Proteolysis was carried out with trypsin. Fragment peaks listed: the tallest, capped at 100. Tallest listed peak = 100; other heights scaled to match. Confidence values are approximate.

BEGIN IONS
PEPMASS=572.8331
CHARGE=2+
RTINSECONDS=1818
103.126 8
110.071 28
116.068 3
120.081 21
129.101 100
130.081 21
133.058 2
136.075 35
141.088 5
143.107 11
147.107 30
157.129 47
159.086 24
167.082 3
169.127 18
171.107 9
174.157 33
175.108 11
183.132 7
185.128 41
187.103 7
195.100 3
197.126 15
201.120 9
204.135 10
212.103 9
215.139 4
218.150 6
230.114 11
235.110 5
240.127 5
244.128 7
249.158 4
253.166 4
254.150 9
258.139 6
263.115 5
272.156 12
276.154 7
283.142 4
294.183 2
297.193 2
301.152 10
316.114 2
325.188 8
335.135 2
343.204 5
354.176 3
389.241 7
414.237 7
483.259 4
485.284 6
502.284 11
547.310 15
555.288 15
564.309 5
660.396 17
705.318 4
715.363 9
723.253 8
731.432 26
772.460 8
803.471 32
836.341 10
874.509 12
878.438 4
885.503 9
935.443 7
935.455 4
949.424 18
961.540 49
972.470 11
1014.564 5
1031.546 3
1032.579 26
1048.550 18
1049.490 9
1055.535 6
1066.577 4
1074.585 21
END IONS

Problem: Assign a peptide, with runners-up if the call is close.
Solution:
- IASAAALSALEK (prob. 0.99)

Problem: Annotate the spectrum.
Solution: y2 (276.15), y3 (389.24), y5 (547.31), y6 (660.40), y7 (731.43), b2 (185.13), b3 (272.16), b4 (343.20), b5 (414.24), y11-NH3 (1014.56), b3-H2O (254.15), b4-H2O (325.19), precursor-NH3²⁺ (564.31)

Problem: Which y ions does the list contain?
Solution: y2, y3, y5, y6 and y7.

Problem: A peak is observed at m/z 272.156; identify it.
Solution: m/z 272.156 is b3: the first 3 residues (IAS), charge 1+.